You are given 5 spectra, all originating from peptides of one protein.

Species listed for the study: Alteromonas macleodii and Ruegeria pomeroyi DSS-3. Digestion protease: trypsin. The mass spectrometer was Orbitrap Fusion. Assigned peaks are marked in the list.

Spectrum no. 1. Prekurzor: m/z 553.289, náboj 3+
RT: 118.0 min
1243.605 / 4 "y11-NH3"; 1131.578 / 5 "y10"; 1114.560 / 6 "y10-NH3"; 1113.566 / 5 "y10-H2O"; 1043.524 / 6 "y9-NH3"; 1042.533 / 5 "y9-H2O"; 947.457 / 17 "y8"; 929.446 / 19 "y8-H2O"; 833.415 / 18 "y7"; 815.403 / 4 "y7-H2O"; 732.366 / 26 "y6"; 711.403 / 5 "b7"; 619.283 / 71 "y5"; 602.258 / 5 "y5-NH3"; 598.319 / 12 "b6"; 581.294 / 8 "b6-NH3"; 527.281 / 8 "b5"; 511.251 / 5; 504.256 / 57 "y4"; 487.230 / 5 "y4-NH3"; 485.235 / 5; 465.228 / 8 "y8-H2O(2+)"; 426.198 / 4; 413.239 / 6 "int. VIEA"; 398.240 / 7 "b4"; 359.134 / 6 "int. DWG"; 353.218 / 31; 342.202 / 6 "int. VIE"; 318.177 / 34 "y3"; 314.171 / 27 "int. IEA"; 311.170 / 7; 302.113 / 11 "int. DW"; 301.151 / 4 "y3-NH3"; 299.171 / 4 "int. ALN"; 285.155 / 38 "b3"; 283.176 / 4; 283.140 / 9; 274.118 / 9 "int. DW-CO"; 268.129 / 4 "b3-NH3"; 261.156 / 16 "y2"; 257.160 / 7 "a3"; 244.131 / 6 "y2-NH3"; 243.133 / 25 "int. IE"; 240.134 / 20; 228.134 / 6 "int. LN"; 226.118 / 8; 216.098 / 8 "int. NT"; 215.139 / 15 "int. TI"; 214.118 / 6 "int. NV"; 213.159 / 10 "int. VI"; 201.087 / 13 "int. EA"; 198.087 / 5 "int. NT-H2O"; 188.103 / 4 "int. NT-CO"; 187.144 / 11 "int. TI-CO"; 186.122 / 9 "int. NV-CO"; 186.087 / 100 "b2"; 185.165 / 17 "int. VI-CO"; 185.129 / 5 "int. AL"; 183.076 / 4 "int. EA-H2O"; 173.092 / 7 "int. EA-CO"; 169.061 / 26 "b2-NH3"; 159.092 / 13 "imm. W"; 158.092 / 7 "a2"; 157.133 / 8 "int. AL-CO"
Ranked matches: {"ANVIEALNTIDWGNK": "99%"}

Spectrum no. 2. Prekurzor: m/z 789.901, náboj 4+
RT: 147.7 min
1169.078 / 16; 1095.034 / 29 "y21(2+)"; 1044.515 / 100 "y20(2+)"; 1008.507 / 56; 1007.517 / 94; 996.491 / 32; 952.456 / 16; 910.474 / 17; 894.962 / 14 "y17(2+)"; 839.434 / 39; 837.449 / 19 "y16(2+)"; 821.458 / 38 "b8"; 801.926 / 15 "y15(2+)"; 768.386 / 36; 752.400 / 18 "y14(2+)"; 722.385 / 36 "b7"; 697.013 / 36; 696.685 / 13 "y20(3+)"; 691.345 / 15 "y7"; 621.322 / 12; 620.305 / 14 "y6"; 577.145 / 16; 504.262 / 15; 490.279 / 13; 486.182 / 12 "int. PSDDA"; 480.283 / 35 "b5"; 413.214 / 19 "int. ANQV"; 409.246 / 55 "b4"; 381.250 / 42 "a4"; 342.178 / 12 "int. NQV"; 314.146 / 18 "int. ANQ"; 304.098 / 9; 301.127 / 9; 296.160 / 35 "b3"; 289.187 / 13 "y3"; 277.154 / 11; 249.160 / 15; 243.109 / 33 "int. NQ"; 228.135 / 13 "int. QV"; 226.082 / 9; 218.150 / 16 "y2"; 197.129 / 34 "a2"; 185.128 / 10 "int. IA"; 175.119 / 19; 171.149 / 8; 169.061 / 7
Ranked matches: {"(pyro)-QIALANQVFTPSDDAVTEAREILAAMEAAK": "99%"}

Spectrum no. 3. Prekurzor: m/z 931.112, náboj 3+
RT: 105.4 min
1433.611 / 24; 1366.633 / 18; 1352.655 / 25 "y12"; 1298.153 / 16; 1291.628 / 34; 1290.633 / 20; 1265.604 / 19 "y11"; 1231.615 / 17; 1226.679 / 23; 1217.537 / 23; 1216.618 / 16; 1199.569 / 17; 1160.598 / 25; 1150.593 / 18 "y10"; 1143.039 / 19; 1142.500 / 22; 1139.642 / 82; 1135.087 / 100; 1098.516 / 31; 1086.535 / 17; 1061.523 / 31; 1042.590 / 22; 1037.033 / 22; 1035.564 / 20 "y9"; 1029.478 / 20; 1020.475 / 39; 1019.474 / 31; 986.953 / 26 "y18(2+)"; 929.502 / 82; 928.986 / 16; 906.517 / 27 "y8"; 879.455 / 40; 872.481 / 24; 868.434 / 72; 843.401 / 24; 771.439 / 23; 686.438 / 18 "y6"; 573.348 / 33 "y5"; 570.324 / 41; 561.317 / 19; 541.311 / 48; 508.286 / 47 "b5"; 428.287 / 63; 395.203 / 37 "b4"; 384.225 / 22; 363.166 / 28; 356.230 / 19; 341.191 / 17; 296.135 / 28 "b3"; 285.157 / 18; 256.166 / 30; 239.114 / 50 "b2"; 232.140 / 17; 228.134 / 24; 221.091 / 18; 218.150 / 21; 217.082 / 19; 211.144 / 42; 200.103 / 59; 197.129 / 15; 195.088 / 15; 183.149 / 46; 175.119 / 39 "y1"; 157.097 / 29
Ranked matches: {"THGVLPVDGPFGDFSDDEGYIAQAKR": "99%"}
Likely interfering peptide: YGVDTVHAWGMSEMSPLGTTNQPLAK, charge 3, m/z 930.78; its peaks: y2 218.15, b2 221.09, y4 428.29, y7 771.44, b8 843.40, y8 872.48, y9 929.50, b9 1029.48, y10 1042.59, y11 1139.64, b11 1217.54, y12 1226.68, b13 1433.61

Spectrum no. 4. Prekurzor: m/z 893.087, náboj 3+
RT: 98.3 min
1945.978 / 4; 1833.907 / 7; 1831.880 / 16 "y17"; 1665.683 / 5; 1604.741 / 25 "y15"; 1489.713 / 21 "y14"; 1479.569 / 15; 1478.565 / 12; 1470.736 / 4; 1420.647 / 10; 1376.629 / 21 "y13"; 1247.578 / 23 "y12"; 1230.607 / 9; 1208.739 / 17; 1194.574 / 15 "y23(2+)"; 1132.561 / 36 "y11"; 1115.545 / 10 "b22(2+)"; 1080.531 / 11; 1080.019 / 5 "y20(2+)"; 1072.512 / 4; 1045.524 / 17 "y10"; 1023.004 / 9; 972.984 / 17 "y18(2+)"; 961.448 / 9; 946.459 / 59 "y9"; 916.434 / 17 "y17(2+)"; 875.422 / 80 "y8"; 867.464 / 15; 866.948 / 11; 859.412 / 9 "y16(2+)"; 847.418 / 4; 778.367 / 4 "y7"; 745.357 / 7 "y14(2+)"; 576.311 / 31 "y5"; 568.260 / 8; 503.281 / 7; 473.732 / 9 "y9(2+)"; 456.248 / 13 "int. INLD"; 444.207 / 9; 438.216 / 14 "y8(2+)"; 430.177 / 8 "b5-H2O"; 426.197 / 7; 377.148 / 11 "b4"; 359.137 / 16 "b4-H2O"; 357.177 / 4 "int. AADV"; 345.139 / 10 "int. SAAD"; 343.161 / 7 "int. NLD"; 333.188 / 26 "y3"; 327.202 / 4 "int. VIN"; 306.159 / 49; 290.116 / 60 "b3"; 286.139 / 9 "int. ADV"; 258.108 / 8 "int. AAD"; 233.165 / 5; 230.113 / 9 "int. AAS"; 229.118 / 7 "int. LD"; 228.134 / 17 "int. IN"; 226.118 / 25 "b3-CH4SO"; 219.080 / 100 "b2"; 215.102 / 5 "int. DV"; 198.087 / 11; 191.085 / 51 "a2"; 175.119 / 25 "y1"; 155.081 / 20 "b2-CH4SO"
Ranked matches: {"M(ox)AASAADVINLDLEDSVAPSDKDSAR": "99%"}

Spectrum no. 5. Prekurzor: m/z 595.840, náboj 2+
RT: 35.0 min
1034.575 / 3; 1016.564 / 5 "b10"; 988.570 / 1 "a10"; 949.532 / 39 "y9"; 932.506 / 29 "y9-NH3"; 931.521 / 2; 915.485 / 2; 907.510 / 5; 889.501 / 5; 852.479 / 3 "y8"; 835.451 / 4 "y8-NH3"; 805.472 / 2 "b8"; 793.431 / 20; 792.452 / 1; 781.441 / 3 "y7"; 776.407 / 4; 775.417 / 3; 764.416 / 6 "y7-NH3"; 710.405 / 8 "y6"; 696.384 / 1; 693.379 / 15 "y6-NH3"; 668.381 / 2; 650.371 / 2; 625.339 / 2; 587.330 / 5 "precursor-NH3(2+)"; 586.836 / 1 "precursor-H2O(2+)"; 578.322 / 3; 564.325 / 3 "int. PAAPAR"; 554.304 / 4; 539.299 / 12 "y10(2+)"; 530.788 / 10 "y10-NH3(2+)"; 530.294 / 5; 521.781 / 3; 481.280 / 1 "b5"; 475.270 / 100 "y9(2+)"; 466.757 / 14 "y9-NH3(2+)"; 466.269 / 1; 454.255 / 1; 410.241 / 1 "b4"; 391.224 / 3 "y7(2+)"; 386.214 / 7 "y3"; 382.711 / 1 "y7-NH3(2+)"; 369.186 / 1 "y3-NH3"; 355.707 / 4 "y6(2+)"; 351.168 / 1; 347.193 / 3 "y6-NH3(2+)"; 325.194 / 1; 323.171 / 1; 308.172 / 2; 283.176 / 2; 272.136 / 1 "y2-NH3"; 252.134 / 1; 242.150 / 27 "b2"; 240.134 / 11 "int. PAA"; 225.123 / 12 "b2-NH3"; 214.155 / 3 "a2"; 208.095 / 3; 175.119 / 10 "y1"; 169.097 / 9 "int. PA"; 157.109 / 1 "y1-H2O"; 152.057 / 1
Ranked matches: {"IQPAAPARPNR": "99%"}

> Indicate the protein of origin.
L-malyl-CoA/beta-methylmalyl-CoA lyase (mclA, Q5LMF5, Ruegeria pomeroyi).

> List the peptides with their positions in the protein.
IQPAAPARPNR (5-15), MAASAADVINLDLEDSVAPSDKDSAR (31-56), ANVIEALNTIDWGNK (57-71), THGVLPVDGPFGDFSDDEGYIAQAKR (214-239), QIALANQVFTPSDDAVTEAREILAAMEAAK (255-284).

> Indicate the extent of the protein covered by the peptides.
34% coverage, from 108 of 320 residues.